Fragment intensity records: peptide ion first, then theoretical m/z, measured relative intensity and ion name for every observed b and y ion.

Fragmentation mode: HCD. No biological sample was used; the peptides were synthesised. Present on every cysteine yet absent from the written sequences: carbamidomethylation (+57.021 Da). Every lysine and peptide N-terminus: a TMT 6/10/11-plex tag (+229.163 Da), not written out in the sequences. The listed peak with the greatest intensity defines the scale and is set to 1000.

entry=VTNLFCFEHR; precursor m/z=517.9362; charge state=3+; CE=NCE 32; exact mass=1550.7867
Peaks
• (156.593 30) = y(2)^2+
• (175.119 180) = y(1)
• (294.648 40) = y(4)^2+
• (312.178 240) = y(2)
• (329.239 60) = b(1)
• (374.663 140) = y(5)^2+
• (430.286 160) = b(2)
• (441.220 140) = y(3)
• (448.198 70) = y(6)^2+
• (504.740 10) = y(7)^2+
• (544.329 1000) = b(3)
• (588.289 400) = y(4)
• (657.413 810) = b(4)
• (748.320 880) = y(5)
• (804.482 170) = b(5)
• (895.388 280) = y(6)
• (964.512 40) = b(6)
• (1008.472 20) = y(7)
$$$$

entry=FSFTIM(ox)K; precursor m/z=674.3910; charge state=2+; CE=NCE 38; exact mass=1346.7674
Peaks
• (376.276 684) = y(1)
• (377.239 1000) = b(1)
• (464.271 684) = b(2)
• (523.311 173) = y(2)
• (611.339 541) = b(3)
• (636.395 92) = y(3)
• (712.387 816) = b(4)
• (737.443 92) = y(4)
• (825.471 459) = b(5)
• (884.511 51) = y(5)
• (971.543 112) = y(6)
$$$$

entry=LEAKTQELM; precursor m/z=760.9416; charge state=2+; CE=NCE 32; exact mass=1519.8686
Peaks
• (150.058 20) = y(1)
• (263.142 10) = y(2)
• (343.254 140) = b(1)
• (450.800 110) = b(4)^2+
• (472.297 130) = b(2)
• (501.323 70) = b(5)^2+
• (543.334 40) = b(3)
• (565.353 220) = b(6)^2+
• (629.874 1000) = b(7)^2+
• (686.416 760) = b(8)^2+
• (900.592 10) = b(4)
• (978.549 20) = y(6)
• (1049.586 60) = y(7)
• (1178.629 70) = y(8)
$$$$

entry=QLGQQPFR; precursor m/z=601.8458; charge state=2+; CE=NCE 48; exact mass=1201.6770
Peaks
• (175.119 630) = y(1)
• (322.187 40) = y(2)
• (358.229 1000) = b(1)
• (419.240 260) = y(3)
• (471.313 420) = b(2)
• (528.334 520) = b(3)
• (547.299 30) = y(4)
• (656.393 340) = b(4)
• (675.357 20) = y(5)
• (732.379 90) = y(6)
• (784.451 80) = b(5)
• (845.463 70) = y(7)
$$$$

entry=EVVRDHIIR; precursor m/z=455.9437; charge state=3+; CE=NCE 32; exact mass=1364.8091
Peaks
• (175.119 1000) = y(1)
• (269.677 120) = y(4)^2+
• (288.203 180) = y(2)
• (327.190 40) = y(5)^2+
• (357.229 160) = b(4)^2+
• (359.213 220) = b(1)
• (401.287 230) = y(3)
• (405.241 40) = y(6)^2+
• (414.742 780) = b(5)^2+
• (454.775 70) = y(7)^2+
• (458.281 380) = b(2)
• (483.272 750) = b(6)^2+
• (504.309 250) = y(8)^2+
• (538.346 840) = y(4)
• (539.814 760) = b(7)^2+
• (557.350 160) = b(3)
• (596.356 590) = b(8)^2+
• (653.373 310) = y(5)
• (828.478 40) = b(5)
• (965.537 70) = b(6)
$$$$

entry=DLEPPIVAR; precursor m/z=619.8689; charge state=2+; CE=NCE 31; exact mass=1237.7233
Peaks
• (175.119 300) = y(1)
• (246.156 40) = y(2)
• (326.711 10) = y(6)^2+
• (345.197 260) = b(1)
• (458.281 160) = b(2)
• (555.361 30) = y(5)
• (587.324 950) = b(3)
• (652.414 1000) = y(6)
• (684.377 170) = b(4)
• (781.457 140) = y(7)
• (894.513 630) = b(6)
• (993.582 160) = b(7)
• (1064.619 160) = b(8)
$$$$

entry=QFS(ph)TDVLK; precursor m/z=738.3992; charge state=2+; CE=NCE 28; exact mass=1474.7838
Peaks
• (358.229 990) = b(1)
• (376.276 970) = y(1)
• (489.360 430) = y(2)
• (505.297 410) = b(2)
• (588.428 1000) = y(3)
• (703.455 280) = y(4)
• (804.503 610) = y(5)
• (888.370 270) = b(5)
• (971.501 90) = y(6)
• (987.439 120) = b(6)
• (1100.523 110) = b(7)
• (1118.570 60) = y(7)
$$$$

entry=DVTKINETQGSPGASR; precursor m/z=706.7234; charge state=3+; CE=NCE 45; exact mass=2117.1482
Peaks
• (175.119 570) = y(1)
• (244.135 40) = y(5)^2+
• (262.151 90) = y(2)
• (316.162 60) = y(7)^2+
• (333.188 50) = y(3)
• (345.197 1000) = b(1)
• (390.210 70) = y(4)
• (444.266 310) = b(2)
• (451.789 370) = b(4)^2+
• (487.262 490) = y(5)
• (508.331 150) = b(5)^2+
• (545.313 260) = b(3)
• (565.353 260) = b(6)^2+
• (574.294 100) = y(6)
• (629.874 250) = b(7)^2+
• (631.316 300) = y(7)
• (680.398 130) = b(8)^2+
• (744.427 170) = b(9)^2+
• (759.374 170) = y(8)
• (772.938 130) = b(10)^2+
• (837.952 40) = y(14)^2+
• (860.422 310) = y(9)
• (887.486 50) = y(15)^2+
• (893.491 10) = b(13)^2+
• (902.571 50) = b(4)
• (989.465 140) = y(10)
• (1103.508 270) = y(11)
• (1216.592 190) = y(12)
$$$$

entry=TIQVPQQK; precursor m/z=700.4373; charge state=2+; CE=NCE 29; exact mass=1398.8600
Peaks
• (331.218 120) = b(1)
• (365.226 20) = y(4)^2+
• (376.276 110) = y(1)
• (444.302 180) = b(2)
• (504.334 50) = y(2)
• (572.361 370) = b(3)
• (632.393 10) = y(3)
• (671.429 720) = b(4)
• (729.446 1000) = y(4)
• (828.514 170) = y(5)
• (896.540 20) = b(6)
• (956.573 180) = y(6)
• (1024.599 50) = b(7)
• (1069.657 110) = y(7)
$$$$